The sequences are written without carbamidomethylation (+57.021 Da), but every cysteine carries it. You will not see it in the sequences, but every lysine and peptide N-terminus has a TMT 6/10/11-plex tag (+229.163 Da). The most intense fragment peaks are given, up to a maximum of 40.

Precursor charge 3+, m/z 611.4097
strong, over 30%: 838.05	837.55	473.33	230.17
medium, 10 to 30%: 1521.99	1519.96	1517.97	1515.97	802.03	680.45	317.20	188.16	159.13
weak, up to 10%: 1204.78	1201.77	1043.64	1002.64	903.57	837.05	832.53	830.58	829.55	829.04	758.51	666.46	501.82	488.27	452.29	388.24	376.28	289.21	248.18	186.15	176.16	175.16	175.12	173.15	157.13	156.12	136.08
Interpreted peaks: 376.28 = y1 +K, 473.33 = y2 +P, 830.58 = y3 +K, 317.20 = b1 +S, 388.24 = b2 +A, 832.53 = b4 +SK, 903.57 = b5 +A, 452.29 = b5(2+), 1002.64 = b6 +V, 501.82 = b6(2+), 680.45 = b7(2+) +K, 289.21 = a1, 230.17 = tag ion
Best hit: SASKAVKPK
Chance of being right: 0.99
Modifications: only the fixed ones | Molecular formula: C72[13C]16H154N16[15N]4O20 | Theoretical neutral mass: 1831.2066 Da | Precursor mass error: +0.3 ppm | Bond coverage: 7 of 8 | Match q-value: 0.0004 | Stretches of unproven order: S3-K4

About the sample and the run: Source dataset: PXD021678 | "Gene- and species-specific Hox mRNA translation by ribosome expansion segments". Sampled organism(s): Mus musculus. Sample conditions: strain: C3H/10T1/2; material: cell lysate; extract: 4xS1m aptamer RNA pulldown, RNase A eluate. Cleavage enzyme: trypsin. Instrument: LTQ Orbitrap Elite (fragmentation by HCD).